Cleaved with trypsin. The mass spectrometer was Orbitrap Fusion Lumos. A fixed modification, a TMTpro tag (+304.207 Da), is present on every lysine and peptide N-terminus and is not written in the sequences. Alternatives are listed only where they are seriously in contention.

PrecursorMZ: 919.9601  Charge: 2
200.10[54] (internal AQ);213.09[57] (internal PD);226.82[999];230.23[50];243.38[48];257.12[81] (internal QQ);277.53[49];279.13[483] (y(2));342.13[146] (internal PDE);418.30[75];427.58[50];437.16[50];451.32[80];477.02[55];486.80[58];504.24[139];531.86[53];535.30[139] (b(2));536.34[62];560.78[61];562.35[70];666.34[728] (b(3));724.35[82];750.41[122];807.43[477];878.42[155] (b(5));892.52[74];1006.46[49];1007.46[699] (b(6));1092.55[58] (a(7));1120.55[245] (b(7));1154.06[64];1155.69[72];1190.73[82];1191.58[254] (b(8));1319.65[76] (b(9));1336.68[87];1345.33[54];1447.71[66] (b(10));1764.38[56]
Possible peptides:
- TEMPDELAQQIPY - 0.99
PTMs: only the fixed ones
Formula: C75[13C]7H128N16[15N]2O27S
Precursor mass error: -2.0 ppm
Intensity explained: 51%
Bonds covered: 9 of 12
Source protein: DNA polymerase I (polA, Q6MPP6)
Taxon: Bdellovibrio bacteriovorus
Precursor neutral mass: 1837.906 Da
Specificity: one end was not made by the enzyme